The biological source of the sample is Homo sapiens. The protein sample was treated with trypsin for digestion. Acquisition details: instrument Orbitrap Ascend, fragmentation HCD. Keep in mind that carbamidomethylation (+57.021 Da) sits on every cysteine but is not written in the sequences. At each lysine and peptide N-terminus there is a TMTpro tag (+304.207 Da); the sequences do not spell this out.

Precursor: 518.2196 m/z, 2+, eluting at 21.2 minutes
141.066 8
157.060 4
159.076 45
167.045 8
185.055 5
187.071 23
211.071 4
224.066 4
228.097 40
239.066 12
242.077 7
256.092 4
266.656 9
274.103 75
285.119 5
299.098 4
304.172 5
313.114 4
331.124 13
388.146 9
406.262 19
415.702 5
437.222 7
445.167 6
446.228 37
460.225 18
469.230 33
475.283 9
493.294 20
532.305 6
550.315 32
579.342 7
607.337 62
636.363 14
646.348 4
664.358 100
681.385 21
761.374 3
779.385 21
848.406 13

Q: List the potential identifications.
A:
1. TSGGGDS(+79.97)A - 99%

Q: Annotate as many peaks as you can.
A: 406.26 = b1 +T | 493.29 = b2 +S | 550.32 = b3 +G | 607.34 = b4 +G | 664.36 = b5 +G | 779.39 = b6 +D | 159.08 = y2-H3PO4 | 274.10 = y3-H3PO4 | 331.12 = y4-H3PO4 | 388.15 = y5-H3PO4 | 445.17 = y6-H3PO4 | 475.28 = b2-H2O | 532.31 = b3-H2O | 646.35 = b5-H2O | 761.37 = b6-H2O | 848.41 = b7-H3PO4 | 579.34 = a4 | 636.36 = a5 | 469.23 = precursor-H3PO4 2+

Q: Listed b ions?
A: b1, b2, b3, b4, b5 and b6.

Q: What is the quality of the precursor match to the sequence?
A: Computed m/z 518.2194, giving +0.4 ppm error.